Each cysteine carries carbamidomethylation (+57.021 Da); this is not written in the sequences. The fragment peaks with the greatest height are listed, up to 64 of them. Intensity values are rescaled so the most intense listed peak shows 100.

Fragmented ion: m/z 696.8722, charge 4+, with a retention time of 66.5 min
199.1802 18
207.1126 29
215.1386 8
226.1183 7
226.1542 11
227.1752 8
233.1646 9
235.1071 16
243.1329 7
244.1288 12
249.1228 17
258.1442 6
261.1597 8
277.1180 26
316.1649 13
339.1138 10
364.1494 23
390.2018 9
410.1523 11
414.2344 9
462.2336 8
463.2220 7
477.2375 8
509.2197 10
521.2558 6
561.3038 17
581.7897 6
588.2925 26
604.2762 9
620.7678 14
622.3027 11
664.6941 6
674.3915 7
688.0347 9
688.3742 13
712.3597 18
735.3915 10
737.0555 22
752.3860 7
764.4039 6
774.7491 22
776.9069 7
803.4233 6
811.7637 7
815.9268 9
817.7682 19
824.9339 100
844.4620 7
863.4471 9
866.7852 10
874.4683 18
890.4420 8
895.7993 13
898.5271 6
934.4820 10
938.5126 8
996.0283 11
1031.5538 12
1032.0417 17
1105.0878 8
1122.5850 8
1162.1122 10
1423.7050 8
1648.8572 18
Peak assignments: 207.1126 -> internal SF-CO; 215.1386 -> internal EL-CO; 226.1542 -> internal PK; 233.1646 -> internal LF-CO; 235.1071 -> internal SF; 243.1329 -> internal EL; 244.1288 -> internal DK; 249.1228 -> internal FE-CO; 258.1442 -> y2-H2O; 261.1597 -> internal LF; 277.1180 -> internal FE; 316.1649 -> b3-H2O; 364.1494 -> internal SFE; 390.2018 -> internal FEL; 414.2344 -> internal ADKV; 462.2336 -> internal FADK; 463.2220 -> b4; 521.2558 -> y5; 688.0347 -> y19+++; 688.3742 -> y19+++ isotope; 712.3597 -> y13++; 737.0555 -> y20+++; 774.7491 -> y21+++; 815.9268 -> y15-H2O++; 817.7682 -> y22+++; 824.9339 -> y15++; 866.7852 -> y23+++; 874.4683 -> y16++; 895.7993 -> y24+++; 938.5126 -> y17++; 996.0283 -> y18++; 1031.5538 -> y19++; 1032.0417 -> b18-NH3++; 1105.0878 -> y20++; 1122.5850 -> y10; 1423.7050 -> y13; 1648.8572 -> y15
Interpretation: VSFELFADKVPKTAENFRALSTGEK
ID confidence: very strong
Runners-up: none close
Chemical formula: C126H198N32O39
Share of listed intensity explained: 69%
Backbone bonds with an ion: 13 of 24
Measured neutral mass: 2783.460 Da

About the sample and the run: Sample: Homo sapiens. The sample: clinical group: rheumatoid arthritis; material: CD14+ monocytes; method: LC-MS/MS Q Exactive. Enzymatic digestion was performed using trypsin. Spectra were acquired by HCD fragmentation.